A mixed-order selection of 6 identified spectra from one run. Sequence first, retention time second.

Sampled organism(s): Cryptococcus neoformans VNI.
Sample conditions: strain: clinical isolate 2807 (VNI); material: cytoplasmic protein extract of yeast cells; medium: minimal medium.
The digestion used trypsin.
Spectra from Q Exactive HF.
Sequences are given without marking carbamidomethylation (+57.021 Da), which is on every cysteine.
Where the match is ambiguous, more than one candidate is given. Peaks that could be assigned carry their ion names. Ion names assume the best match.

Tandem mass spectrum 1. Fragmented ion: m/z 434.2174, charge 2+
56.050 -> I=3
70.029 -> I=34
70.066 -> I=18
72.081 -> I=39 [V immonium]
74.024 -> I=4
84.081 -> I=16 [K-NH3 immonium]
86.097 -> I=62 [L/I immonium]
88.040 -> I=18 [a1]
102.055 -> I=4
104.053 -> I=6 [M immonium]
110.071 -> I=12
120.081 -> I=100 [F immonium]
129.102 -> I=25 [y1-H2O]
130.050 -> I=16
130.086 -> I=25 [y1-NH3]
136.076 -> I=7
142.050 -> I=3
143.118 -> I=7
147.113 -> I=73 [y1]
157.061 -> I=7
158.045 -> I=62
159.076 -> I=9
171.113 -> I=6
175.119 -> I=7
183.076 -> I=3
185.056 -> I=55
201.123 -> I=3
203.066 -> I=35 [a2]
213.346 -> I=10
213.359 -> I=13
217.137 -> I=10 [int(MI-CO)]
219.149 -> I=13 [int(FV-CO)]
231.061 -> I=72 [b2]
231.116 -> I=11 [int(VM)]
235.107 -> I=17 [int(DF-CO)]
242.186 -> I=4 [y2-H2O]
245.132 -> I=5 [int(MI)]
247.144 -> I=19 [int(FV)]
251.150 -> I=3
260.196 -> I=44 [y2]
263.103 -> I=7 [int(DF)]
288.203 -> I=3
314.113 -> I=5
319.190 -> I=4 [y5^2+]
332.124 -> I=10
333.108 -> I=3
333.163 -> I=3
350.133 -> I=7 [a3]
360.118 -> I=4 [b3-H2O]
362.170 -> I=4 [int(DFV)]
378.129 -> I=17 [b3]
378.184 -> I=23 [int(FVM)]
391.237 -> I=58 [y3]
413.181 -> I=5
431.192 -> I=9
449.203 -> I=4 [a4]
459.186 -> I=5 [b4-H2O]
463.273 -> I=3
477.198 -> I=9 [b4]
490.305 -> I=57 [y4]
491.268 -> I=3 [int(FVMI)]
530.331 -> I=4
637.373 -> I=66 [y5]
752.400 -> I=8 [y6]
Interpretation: N[+0.9840]DFVMIK 99%
Recorded at 81.4 min

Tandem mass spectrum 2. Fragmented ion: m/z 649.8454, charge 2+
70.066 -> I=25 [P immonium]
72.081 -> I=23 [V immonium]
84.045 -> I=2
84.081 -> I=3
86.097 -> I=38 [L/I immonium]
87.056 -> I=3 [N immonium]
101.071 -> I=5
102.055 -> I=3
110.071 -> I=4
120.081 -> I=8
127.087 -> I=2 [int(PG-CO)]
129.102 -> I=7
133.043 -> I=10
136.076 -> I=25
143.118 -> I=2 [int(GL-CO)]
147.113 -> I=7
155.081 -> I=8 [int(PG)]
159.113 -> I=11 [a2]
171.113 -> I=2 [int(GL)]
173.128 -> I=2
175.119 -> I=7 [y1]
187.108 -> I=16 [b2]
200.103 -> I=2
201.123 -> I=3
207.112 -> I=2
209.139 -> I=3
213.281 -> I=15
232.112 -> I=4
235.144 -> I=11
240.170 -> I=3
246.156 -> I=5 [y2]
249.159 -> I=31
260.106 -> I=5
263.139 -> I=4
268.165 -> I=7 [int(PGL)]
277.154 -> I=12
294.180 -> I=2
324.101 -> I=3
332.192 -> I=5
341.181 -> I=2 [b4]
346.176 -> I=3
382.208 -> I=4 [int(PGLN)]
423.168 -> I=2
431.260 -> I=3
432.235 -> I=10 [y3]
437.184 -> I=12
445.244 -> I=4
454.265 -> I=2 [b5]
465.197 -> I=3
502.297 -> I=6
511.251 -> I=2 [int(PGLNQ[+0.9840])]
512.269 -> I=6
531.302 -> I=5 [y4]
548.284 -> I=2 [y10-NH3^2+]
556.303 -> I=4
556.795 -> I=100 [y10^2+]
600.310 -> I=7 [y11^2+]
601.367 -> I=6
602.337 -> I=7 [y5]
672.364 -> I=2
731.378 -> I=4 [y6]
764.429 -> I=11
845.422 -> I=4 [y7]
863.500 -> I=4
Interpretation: VSPGLNQ[+0.9840]AVWAR 85% or VSPGLN[+0.9840]QAVWAR 15%
Positional isomers that this scan does not fully resolve.
Recorded at 72.8 min

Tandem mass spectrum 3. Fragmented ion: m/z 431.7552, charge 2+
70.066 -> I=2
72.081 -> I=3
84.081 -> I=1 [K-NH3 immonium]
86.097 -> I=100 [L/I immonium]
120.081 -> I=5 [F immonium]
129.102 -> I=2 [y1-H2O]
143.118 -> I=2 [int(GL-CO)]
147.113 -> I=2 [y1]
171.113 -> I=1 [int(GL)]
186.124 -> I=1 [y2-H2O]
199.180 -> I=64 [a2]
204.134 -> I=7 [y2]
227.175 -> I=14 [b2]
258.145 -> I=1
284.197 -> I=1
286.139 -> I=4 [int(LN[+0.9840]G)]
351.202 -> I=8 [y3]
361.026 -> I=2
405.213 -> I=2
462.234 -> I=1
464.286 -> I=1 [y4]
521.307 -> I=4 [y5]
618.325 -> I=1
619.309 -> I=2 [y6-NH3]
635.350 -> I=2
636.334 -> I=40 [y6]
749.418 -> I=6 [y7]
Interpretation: LLN[+0.9840]GLFGK 99%
Recorded at 83.5 min

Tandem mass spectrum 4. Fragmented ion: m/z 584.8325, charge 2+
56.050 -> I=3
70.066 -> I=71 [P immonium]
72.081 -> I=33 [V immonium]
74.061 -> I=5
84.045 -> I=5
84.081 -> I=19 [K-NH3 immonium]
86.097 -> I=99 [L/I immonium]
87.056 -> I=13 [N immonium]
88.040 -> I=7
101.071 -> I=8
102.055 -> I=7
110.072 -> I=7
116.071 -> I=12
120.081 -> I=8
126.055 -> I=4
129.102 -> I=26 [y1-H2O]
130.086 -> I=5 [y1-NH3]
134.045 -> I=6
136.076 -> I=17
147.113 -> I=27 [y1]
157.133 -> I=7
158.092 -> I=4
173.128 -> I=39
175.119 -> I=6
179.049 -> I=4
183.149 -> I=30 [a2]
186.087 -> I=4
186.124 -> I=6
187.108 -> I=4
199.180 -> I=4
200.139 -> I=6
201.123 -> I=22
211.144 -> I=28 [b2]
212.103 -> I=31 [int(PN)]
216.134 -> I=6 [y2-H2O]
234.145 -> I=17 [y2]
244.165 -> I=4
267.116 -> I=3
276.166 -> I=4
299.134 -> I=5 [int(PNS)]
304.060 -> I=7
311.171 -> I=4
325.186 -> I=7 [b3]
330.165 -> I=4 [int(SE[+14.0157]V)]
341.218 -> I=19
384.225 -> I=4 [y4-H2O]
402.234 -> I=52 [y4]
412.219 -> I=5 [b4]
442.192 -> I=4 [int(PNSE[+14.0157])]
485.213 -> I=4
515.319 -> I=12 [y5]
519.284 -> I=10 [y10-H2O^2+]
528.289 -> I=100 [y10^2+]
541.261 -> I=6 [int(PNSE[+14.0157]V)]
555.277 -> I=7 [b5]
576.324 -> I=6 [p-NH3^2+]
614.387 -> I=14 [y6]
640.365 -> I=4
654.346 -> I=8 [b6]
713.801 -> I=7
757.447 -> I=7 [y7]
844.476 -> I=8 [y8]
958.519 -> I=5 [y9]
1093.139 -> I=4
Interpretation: IPNSE[+14.0157]VLPASK 90%
Recorded at 54.4 min

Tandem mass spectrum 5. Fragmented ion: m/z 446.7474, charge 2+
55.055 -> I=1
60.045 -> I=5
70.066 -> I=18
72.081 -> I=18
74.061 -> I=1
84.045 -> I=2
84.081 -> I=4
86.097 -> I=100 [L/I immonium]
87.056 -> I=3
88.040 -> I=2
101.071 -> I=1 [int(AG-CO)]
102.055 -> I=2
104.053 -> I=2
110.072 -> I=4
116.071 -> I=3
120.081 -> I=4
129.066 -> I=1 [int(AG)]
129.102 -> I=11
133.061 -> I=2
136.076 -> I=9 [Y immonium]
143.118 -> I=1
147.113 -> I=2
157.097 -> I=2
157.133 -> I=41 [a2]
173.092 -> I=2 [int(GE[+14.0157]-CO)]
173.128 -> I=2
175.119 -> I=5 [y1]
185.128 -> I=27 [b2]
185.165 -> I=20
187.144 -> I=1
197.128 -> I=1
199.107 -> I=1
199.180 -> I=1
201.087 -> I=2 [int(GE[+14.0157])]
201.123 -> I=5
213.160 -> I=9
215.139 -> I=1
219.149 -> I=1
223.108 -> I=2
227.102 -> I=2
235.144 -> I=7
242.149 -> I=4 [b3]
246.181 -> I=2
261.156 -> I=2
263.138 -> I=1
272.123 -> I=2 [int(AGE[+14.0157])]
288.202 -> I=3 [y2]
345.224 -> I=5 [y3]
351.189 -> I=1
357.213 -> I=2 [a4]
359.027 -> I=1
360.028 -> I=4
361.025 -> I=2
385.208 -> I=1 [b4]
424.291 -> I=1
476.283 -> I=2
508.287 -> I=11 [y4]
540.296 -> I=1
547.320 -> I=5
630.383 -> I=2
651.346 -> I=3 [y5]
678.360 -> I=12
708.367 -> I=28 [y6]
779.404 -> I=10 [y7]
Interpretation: LAGE[+14.0157]YGLR 90%
Recorded at 52.9 min

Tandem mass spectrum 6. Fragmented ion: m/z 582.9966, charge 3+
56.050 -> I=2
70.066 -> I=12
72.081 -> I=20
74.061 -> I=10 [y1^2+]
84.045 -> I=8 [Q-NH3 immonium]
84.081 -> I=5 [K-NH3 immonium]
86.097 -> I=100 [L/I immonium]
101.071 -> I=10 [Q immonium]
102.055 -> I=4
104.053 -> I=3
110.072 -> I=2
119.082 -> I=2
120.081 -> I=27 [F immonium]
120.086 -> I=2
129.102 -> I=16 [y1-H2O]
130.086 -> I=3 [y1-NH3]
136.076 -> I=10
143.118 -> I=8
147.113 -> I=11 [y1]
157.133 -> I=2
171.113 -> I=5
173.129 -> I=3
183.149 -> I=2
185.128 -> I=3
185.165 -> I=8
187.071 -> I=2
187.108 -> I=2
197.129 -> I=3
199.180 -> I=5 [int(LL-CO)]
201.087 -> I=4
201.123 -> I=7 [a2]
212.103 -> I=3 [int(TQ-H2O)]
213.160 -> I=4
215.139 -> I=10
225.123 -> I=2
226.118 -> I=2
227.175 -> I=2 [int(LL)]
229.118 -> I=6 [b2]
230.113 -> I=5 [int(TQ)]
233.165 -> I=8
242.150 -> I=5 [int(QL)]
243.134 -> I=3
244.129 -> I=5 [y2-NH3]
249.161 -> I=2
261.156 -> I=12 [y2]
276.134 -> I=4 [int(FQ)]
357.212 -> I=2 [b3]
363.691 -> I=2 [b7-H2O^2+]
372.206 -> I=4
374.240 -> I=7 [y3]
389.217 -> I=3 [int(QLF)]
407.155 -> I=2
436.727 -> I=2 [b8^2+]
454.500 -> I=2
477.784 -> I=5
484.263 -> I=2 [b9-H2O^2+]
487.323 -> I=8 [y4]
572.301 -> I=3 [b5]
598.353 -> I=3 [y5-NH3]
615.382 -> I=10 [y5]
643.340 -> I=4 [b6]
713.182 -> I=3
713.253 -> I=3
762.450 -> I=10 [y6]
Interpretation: LDKNTATQLFQLLNK 99%
Recorded at 103.6 min